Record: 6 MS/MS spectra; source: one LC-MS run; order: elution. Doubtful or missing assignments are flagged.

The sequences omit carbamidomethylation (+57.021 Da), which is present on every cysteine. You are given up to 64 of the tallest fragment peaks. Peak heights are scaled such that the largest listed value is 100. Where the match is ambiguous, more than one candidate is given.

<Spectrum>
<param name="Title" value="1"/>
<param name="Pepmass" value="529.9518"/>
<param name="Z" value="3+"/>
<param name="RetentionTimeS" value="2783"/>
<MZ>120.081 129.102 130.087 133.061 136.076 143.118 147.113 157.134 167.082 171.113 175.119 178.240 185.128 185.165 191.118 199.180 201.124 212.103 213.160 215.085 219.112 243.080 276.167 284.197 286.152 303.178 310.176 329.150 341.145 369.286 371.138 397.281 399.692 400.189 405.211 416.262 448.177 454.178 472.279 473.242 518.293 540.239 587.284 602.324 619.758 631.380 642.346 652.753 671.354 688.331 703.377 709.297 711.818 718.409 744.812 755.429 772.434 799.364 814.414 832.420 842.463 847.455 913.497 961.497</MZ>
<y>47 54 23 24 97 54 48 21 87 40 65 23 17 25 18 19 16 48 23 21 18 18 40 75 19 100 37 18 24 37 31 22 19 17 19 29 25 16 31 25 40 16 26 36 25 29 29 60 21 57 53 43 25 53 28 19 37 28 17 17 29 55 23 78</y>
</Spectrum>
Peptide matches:
#1 IKGEVDLETADQLR as its M+1 isotope (prob. 90%)
Observed mass: 1586.834 Da (M+1 peak)
Ion assignments:
y1: 175.119
y3: 416.262
y5: 602.324
b6: 642.346
y6: 703.377
b7: 755.429
y7-H2O: 814.414
y7: 832.420

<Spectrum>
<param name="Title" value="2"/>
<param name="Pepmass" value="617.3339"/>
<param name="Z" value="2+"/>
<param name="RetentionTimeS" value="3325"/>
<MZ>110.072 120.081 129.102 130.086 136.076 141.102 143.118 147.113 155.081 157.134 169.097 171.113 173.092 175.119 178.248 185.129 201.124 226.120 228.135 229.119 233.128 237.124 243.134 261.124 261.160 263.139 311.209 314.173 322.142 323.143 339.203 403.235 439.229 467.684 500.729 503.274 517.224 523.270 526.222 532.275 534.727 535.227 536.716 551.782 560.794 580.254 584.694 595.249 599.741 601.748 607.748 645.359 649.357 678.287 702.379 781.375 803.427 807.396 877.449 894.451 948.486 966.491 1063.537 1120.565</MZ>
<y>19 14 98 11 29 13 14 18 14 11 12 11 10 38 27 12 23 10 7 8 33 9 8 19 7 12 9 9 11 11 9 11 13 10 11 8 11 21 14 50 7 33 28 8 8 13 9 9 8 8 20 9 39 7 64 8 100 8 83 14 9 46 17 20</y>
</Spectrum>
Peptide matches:
#1 LGPYTGLEVER (prob. 90%)
Observed mass: 1232.653 Da; Specificity: one end was not made by the enzyme
Ion assignments:
immonium Y: 136.076
a2: 143.118
b2: 171.113
y1: 175.119
y5-H2O++: 314.173
YTG internal: 322.142
y3: 403.235
y9-H2O++: 523.270
b5: 532.275
y10-H2O++: 551.782
y10++: 560.794
y5: 645.359
b7: 702.379
y7: 803.427
y8-H2O: 948.486
y8: 966.491
y9: 1063.537
y10: 1120.565

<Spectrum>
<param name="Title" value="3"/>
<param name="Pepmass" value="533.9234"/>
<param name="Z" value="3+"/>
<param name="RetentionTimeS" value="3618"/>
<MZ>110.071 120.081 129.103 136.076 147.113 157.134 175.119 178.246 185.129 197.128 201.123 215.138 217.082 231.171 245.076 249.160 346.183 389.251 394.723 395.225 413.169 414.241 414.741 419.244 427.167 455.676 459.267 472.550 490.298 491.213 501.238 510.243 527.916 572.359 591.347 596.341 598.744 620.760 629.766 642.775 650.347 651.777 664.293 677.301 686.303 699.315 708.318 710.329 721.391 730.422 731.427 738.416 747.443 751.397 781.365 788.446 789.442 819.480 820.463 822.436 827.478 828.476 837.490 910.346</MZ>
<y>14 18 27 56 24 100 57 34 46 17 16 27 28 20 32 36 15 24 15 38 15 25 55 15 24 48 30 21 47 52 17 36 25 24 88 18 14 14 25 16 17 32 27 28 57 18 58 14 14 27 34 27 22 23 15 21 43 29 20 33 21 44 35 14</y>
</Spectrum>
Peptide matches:
#1 ALLEGDSEGVTTLTR with a calcium ion in place of two protons (+37.947 Da) (unlocalised) (prob. 90%)
Observed mass: 1598.748 Da
Ion assignments:
a2: 157.134
y1: 175.119
b2: 185.129
y3: 389.251
y13+++: 472.550
y4: 490.298
y14+++: 510.243
precursor-H2O+++: 527.916
y5: 591.347
y12-H2O++: 642.775
y12++: 651.777
y13-H2O++: 699.315
y13++: 708.318
y7: 747.443
b9: 910.346

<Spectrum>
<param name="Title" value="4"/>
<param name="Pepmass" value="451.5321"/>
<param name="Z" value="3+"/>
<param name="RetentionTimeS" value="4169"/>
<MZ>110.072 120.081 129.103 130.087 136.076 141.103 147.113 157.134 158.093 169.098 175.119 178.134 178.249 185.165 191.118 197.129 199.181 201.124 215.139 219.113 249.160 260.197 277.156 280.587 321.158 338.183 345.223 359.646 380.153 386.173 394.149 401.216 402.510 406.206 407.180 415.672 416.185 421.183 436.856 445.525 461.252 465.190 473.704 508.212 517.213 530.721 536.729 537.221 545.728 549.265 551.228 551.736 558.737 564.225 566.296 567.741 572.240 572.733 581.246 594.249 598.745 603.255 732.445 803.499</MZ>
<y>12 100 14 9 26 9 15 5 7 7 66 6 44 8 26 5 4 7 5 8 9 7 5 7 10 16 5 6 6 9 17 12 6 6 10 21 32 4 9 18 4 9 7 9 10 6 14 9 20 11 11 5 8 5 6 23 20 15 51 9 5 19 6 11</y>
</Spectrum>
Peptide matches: no confident match
Observed mass: 1351.574 Da

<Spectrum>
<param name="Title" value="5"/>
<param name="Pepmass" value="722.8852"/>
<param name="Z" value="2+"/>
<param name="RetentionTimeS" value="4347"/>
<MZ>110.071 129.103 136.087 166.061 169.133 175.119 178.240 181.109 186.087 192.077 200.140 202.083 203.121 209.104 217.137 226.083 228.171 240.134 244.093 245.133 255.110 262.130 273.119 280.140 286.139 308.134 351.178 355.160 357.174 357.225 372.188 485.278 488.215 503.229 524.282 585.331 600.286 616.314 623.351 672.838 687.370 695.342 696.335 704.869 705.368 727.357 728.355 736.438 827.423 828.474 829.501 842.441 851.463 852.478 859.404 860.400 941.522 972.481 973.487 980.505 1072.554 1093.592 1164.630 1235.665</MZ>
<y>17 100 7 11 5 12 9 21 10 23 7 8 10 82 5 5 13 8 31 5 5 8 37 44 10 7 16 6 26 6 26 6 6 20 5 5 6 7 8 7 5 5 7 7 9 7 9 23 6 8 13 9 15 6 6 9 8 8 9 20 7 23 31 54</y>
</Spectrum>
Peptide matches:
#1 AHAALEDIVTTFR as its M+1 isotope (prob. 99%)
Source protein: Peptide chain release factor 1 (prfA, Q2RFW0); Observed mass: 1443.756 Da (M+1 peak)
Ion assignments:
immonium H: 110.071
y1: 175.119
a2: 181.109
b2: 209.104
b3-H2O: 262.130
b3: 280.140
b4: 351.178
y4: 524.282
y5: 623.351
y6: 736.438
y7: 851.463
y8: 980.505
y9: 1093.592
y10: 1164.630
y11: 1235.665

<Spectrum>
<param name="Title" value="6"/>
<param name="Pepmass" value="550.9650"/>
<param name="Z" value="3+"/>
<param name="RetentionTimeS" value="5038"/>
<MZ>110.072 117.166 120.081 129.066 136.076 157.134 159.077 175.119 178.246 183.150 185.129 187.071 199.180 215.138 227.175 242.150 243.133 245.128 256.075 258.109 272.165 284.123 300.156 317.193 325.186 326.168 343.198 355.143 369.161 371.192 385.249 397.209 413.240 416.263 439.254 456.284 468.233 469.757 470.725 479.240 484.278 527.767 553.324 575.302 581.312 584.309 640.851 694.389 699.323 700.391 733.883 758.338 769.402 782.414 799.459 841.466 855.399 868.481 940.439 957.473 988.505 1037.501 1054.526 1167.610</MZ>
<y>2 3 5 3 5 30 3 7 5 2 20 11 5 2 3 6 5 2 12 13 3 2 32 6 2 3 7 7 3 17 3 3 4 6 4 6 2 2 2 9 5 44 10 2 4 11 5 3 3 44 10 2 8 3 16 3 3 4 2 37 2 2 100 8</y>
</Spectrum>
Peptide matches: no reliable match
Observed mass: 1649.873 Da

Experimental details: Source species: Moorella thermoacetica ATCC 39073. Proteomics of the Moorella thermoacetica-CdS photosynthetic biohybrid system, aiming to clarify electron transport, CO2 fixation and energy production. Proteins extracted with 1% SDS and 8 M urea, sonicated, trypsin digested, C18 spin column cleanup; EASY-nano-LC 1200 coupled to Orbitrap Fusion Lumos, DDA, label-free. Sample conditions: strain: ATCC 39073. The protein sample was treated with trypsin for digestion. Fragmentation by HCD; spectra measured on Orbitrap Fusion Lumos.